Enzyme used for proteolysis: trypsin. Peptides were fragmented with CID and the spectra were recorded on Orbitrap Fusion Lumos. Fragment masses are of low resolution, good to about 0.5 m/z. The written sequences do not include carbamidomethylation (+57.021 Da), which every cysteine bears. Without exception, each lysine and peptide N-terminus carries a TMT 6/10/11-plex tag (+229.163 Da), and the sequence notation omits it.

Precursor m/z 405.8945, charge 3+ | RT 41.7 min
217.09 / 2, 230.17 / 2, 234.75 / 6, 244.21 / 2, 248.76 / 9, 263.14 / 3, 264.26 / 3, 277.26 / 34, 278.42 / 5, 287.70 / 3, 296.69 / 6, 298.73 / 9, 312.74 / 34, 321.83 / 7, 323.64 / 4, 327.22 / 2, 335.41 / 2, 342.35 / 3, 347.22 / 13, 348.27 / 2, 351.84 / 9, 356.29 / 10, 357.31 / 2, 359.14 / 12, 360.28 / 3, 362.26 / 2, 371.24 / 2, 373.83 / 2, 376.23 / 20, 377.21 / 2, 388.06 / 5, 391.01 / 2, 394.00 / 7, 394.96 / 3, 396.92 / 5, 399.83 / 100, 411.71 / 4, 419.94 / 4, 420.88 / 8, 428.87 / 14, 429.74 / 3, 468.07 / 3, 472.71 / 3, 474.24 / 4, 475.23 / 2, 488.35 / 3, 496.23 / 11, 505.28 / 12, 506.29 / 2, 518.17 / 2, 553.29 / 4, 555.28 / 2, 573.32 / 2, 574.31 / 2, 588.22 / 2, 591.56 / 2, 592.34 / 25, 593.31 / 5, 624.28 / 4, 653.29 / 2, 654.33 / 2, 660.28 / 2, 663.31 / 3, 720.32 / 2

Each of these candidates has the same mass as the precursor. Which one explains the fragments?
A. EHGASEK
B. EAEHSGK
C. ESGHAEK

Chosen: A (EHGASEK). Matched b and y ions per candidate: 16 for A, 7 for B and 7 for C.

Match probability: 0.99
What each peak is:
  248.76 b2^2
  277.26 b3^2
  312.74 b4^2
  347.22 b5-H2O^2
  351.84 y5-H2O^2
  356.29 b5^2
  359.14 b1
  360.28 b1 M+1
  376.23 y1
  377.21 y1 M+1
  399.83 p-H2O^3
  496.23 b2
  505.28 y2
  506.29 y2 M+1
  553.29 b3
  574.31 y3-H2O
  592.34 y3
  593.31 y3 M+1
  624.28 b4
  663.31 y4